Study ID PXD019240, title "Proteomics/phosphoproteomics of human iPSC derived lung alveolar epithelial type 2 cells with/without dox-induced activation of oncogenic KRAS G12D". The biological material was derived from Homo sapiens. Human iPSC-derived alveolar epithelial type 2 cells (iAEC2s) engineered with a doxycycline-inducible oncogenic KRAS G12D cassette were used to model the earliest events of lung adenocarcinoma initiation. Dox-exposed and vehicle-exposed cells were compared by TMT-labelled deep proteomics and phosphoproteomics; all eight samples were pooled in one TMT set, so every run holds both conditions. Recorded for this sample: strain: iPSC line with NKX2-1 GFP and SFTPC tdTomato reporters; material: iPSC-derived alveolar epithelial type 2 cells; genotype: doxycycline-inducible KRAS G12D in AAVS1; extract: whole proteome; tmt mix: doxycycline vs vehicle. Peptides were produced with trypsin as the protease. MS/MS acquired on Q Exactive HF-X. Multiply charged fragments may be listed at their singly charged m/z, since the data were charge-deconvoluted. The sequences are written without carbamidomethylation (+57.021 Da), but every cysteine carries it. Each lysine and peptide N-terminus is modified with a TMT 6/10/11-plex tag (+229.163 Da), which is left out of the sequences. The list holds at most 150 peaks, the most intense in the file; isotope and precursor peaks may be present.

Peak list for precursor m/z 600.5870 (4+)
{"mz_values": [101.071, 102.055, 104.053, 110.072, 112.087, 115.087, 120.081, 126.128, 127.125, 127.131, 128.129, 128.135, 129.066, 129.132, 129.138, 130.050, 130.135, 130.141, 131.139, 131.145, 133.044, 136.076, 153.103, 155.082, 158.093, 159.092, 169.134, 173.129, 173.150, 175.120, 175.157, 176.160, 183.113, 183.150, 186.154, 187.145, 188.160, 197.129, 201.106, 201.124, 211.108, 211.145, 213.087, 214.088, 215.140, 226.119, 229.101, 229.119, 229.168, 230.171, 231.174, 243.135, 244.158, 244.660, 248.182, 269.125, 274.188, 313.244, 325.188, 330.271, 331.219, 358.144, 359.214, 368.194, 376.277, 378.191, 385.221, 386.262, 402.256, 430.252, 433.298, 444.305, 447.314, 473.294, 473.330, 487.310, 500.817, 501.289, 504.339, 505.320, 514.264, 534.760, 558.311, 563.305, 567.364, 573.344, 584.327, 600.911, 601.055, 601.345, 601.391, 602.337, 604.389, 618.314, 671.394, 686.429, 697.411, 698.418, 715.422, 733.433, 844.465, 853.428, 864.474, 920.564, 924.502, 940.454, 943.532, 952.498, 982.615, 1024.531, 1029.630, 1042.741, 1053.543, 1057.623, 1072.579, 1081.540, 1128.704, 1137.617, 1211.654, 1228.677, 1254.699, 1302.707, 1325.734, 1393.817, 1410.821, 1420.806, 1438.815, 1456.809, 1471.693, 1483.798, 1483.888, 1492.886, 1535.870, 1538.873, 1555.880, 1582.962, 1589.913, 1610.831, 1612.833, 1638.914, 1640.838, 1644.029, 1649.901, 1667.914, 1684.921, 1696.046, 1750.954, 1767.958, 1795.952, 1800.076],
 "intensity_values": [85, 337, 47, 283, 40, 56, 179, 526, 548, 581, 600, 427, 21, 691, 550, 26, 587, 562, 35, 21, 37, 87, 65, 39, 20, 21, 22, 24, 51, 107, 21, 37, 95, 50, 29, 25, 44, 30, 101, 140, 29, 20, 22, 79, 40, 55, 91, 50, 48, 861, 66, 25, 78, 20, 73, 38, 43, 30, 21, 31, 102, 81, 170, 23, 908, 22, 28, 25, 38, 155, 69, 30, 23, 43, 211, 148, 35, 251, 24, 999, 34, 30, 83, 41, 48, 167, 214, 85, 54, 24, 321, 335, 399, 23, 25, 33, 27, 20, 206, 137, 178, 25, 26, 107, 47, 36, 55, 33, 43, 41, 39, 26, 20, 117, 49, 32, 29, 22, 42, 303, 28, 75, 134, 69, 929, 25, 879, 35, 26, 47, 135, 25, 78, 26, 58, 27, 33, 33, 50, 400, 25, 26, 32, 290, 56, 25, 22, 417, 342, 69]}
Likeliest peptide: EAATLEVERPLPMEVEK 99%
Modifications: only the fixed ones
Elemental formula: C100[13C]8H181N23[15N]2O33S
Theoretical neutral mass: 2398.3183 Da
Backbone bonds with an ion: 16 of 16
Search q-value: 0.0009
From protein: Hepatoma-derived growth factor (HDGF, P51858)
Residues: 181-197
Species: Homo sapiens
Precursor neutral mass: 2398.319 Da
Residues whose order the peaks leave open: none
Fragment ions:
Imm-E	102.055
Imm-M	104.053
Imm-R-NH3	112.087
reporter	126.128
reporter	127.125
reporter	127.131
reporter	128.129
reporter	128.135
reporter	129.132
reporter	129.138
reporter	130.135
reporter	130.141
reporter	131.139
reporter	131.145
int PL-CO	183.150
int TL-CO	187.145
int TL-H2O	197.129
int PM-CO	201.106
int EV-CO	201.124
int EV-H2O	211.108
int PL	211.145
int TL	215.140
int PM	229.101
int EV	229.119
cleaved tag	230.171
cleaved tag iso1	231.174
int LE	243.135
y2-H2O^2	244.158
y2-H2O^2 iso1	244.660
a1	331.219
int PME	358.144
b1	359.214
y1	376.277
int VER	385.221
a2	402.256
b2	430.252
a3	473.294
y2-H2O	487.310
b3	501.289
y2	505.320
int EVER	514.264
b4-H2O	584.327
b4	602.337
y3	604.389
b5-H2O	697.411
b5-H2O iso1	698.418
b5	715.422
y4	733.433
b6	844.465
y5	864.474
b7	943.532
b8	1072.579
b9-NH3	1211.654
b9	1228.677
b10	1325.734
a11	1410.821
b11-H2O	1420.806
b11	1438.815
y10	1456.809
b12	1535.870
y11	1555.880
y12	1684.921
a14	1767.958
b14	1795.952